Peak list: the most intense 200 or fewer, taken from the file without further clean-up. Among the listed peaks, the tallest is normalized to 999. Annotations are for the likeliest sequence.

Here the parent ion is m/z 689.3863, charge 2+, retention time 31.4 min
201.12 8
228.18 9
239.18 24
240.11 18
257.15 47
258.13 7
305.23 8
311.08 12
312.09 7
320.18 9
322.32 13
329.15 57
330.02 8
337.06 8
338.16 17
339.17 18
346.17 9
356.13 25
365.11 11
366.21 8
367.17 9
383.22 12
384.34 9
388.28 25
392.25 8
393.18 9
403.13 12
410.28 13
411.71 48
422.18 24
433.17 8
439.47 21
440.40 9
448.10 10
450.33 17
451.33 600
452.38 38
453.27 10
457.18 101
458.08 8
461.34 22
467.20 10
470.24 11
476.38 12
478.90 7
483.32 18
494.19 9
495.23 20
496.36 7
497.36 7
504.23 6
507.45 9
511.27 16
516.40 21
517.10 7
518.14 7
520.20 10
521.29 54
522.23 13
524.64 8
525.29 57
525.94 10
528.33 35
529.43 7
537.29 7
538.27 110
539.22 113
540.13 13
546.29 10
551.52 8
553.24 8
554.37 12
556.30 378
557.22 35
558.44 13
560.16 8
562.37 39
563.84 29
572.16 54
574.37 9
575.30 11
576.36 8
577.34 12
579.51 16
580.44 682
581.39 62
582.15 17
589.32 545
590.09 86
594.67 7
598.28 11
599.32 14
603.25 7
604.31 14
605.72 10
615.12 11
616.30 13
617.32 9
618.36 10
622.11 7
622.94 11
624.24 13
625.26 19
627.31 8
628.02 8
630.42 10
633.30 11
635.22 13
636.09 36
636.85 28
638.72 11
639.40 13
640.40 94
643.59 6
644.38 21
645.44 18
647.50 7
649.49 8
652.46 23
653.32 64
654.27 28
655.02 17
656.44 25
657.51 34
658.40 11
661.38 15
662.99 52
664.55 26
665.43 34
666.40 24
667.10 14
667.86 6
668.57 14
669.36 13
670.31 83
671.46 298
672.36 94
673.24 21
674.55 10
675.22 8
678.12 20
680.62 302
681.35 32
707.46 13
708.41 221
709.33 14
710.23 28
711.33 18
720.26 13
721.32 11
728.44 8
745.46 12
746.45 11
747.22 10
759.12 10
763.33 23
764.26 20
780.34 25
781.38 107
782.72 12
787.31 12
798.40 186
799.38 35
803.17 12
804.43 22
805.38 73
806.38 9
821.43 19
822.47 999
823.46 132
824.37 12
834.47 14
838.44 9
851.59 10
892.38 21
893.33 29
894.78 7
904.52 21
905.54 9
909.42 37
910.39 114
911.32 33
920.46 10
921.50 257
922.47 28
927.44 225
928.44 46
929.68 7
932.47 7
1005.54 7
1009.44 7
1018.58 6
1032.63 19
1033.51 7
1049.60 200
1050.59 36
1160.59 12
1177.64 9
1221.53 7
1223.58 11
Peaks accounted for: 451.33 -> y1+ +K(tmtpro); 580.44 -> y2+ +E; 708.41 -> y3+ +Q; 822.47 -> y4+ +N; 411.71 -> y4++; 921.50 -> y5+ +V; 461.34 -> y5++; 1049.60 -> y6+ +Q; 525.29 -> y6++; 589.32 -> y7++ +Q; 329.15 -> b3+ +TVQ; 457.18 -> b4+ +Q; 556.30 -> b5+ +V; 670.31 -> b6+ +N; 798.40 -> b7+ +Q; 927.44 -> b8+ +E; 562.37 -> y2-H2O+; 804.43 -> y4-H2O+; 805.38 -> y4-NH3+; 904.52 -> y5-NH3+; 538.27 -> b5-H2O+; 539.22 -> b5-NH3+; 653.32 -> b6-NH3+; 780.34 -> b7-H2O+; 781.38 -> b7-NH3+; 909.42 -> b8-H2O+; 910.39 -> b8-NH3+; 528.33 -> a5+; 680.62 -> parent-H2O++; 452.38 -> y1+ 13C; 458.08 -> b4+ 13C; 540.13 -> b5-NH3+ 13C; 557.22 -> b5+ 13C; 581.39 -> y2+ 13C; 654.27 -> b6-NH3+ 13C; 709.33 -> y3+ 13C; 799.38 -> b7+ 13C; 806.38 -> y4-NH3+ 13C; 823.46 -> y4+ 13C; 905.54 -> y5-NH3+ 13C; 911.32 -> b8-NH3+ 13C; 922.47 -> y5+ 13C; 928.44 -> b8+ 13C; 1050.59 -> y6+ 13C
Top hit: TVQQVNQEK(tmtpro)
Match confidence: 99%
Modifications: a TMTpro tag on K9
Formula: C52[13C]7H101N15[15N]2O20
Calculated monoisotopic mass: 1376.7584 Da
Backbone bonds with an ion: 7 of 8
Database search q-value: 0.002
Protein: DNA repair protein RAD50 (RAD50, Q92878)
Residues: 824-832
Species: Homo sapiens
Residues whose order the peaks leave open: T1-V2

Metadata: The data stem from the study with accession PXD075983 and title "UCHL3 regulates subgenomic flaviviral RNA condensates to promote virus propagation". The sample originates from Homo sapiens. Conditions of this sample: strain: HEK293; material: streptavidin pulldown of cell lysate; extract: biotinylated proteins (BASU proximity labelling, streptavidin enrichment); mixed conditions: ZIKV sfRNA-BoxB or control RNA motif, Zika virus or mock infection. Digestion: trypsin. Instrument = Q Exactive HF; fragmentation = CID. The fragment scans are low resolution (about ±0.5 m/z).